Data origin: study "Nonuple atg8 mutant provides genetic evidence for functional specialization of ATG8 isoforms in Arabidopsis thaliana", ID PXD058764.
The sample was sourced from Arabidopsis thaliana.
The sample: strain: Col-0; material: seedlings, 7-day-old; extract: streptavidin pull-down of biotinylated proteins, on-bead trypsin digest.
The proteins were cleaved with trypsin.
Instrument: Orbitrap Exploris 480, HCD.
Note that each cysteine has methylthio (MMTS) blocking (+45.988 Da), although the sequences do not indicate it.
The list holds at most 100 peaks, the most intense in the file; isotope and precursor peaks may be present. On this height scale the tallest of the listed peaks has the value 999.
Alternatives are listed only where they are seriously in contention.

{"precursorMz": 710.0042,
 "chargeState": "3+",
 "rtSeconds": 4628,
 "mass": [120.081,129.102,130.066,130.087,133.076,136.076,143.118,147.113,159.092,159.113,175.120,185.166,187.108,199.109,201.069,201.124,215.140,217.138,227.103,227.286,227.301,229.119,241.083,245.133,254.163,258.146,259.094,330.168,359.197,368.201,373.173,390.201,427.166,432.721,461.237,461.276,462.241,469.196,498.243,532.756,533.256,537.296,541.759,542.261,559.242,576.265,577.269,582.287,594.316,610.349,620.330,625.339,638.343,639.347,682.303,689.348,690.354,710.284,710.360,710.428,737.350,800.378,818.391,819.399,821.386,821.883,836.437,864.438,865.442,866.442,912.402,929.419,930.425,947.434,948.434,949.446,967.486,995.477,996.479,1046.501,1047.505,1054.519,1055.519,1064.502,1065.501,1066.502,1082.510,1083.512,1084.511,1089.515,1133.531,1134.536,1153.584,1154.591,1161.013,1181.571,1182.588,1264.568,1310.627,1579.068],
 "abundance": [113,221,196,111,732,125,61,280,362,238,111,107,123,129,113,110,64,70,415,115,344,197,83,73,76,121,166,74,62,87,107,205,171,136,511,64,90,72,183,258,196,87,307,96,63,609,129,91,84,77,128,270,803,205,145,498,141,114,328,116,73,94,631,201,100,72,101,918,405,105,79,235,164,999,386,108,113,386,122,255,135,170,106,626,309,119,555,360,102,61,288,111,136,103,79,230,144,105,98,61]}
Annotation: 147.11 is y1 +K | 390.20 is y3 +NE | 461.24 is y4 +A | 576.27 is y5 +D | 689.35 is y6 +L | 818.39 is y7 +E | 947.43 is y8 +E | 1046.50 is y9 +V | 1133.53 is y10 +S | 1264.57 is y11 +M | 254.16 is b2 +RP | 537.30 is b4 +PW | 638.34 is b5 +T | 368.20 is b6^2 +P | 864.44 is b7 +E | 432.72 is b7^2 | 995.48 is b8 +M | 498.24 is b8^2 | 1082.51 is b9 +S | 541.76 is b9^2 | 1181.57 is b10 +V | 1310.63 is b11 +E | 129.10 is y1-18 | 130.09 is y1-17 | 258.15 is y2-18 | 130.07 is y2-17^2 | 373.17 is y3-17 | 559.24 is y5-17 | 800.38 is y7-18 | 929.42 is y8-18 | 620.33 is b5-18 | 359.20 is b6-18^2 | 1064.50 is b9-18 | 532.76 is b9-18^2 | 582.29 is b10-18^2 | 610.35 is a5 | 967.49 is a8 | 1054.52 is a9 | 1153.58 is a10 | 159.11 is int. SV-28 | 187.11 is int. SV | 199.11 is int. TP | 201.12 is int. VE-28 | 227.10 is int. PE | 229.12 is int. VE | 241.08 is int. EE-18 | 259.09 is int. EE | 159.09 is imm(W) | 462.24 is y4 isotope | 533.26 is b9-18^2 isotope | 542.26 is b9^2 isotope | 577.27 is y5 isotope | 639.35 is b5 isotope | 690.35 is y6 isotope | 819.40 is y7 isotope | 865.44 is b7 isotope | 866.44 is b7 2nd isotope | 930.43 is y8-18 isotope | 948.43 is y8 isotope | 949.45 is y8 2nd isotope | 996.48 is b8 isotope | 1047.51 is y9 isotope | 1055.52 is a9 isotope | 1065.50 is b9-18 isotope | 1066.50 is b9-18 2nd isotope | 1083.51 is b9 isotope | 1084.51 is b9 2nd isotope | 1134.54 is y10 isotope | 1154.59 is a10 isotope
What it could be:
* RPPWTPEMSVEELDANEK (high)
Modifications: none | Bond coverage: 14 of 17 | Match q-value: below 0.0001 | Order not shown by the fragments: R1-P2, P3-W4, N16-E17